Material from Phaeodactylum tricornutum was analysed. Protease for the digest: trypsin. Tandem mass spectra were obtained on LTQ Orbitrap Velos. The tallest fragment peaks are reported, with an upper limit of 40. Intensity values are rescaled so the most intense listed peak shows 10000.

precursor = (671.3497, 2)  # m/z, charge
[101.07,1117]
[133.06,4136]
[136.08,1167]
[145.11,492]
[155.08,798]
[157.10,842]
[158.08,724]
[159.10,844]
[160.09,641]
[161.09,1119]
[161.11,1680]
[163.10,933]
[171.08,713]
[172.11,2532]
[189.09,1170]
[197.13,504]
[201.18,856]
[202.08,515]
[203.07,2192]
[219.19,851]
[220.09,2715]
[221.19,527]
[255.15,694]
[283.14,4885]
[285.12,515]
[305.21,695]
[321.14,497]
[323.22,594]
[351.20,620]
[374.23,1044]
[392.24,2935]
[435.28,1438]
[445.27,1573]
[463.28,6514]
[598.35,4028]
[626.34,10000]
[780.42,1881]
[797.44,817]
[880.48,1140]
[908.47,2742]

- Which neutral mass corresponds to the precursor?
  By the relation M = (m/z − 1.00728) × 2, M is 1340.685 Da.

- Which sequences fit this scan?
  {"(itraq8)-SAYPGQITSN": "almost certain"}

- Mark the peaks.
  626.34	b3
463.28	b2
283.14	PGQ internal
133.06	y1
598.35	a3
392.24	b1
908.47	b6
220.09	y2
203.07	y2-NH3
780.42	b5
445.27	b2-H2O
435.28	a2
189.09	TS internal
136.08	imm. Y
880.48	a6
161.09	TS-CO internal
101.07	imm. Q
155.08	PG internal
171.08	TS-H2O internal
305.21	cleaved tag
202.08	y2-H2O
321.14	y3

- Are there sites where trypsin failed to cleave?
  Count: 0.

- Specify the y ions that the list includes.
  y1, y2 and y3.

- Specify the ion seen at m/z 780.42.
  At m/z 780.42 the ion is b5, which denotes the first 5 residues (SAYPG), charge 1+.